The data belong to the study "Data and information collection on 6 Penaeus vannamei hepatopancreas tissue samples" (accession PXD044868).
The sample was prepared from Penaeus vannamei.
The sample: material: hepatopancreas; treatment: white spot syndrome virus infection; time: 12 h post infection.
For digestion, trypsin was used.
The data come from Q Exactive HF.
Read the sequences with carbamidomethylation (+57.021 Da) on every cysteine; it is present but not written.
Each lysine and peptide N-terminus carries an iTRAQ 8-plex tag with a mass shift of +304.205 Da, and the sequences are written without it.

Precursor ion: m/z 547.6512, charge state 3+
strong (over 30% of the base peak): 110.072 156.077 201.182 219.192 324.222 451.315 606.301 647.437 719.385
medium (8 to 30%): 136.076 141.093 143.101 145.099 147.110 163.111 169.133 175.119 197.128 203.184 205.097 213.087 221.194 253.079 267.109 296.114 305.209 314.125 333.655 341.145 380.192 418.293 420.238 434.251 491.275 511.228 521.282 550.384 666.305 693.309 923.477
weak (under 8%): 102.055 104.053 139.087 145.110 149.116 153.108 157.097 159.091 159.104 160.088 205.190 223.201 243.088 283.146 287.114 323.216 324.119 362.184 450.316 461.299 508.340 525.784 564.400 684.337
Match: DADIFGAPVK
Certainty: near certain
Also possible: none
Calculated monoisotopic mass: 1639.9395 Da; Share of listed intensity explained: 33%; Cleavages seen: 8 of 9; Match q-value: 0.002; Organism: Penaeus vannamei; Order not shown by the fragments: F5-G6
Marked peaks: 451.315 -> y1+ +K | 550.384 -> y2+ +V | 647.437 -> y3+ +P | 324.222 -> y3++ | 420.238 -> b1+ +D | 491.275 -> b2+ +A | 606.301 -> b3+ +D | 719.385 -> b4+ +I | 923.477 -> b6+ +FG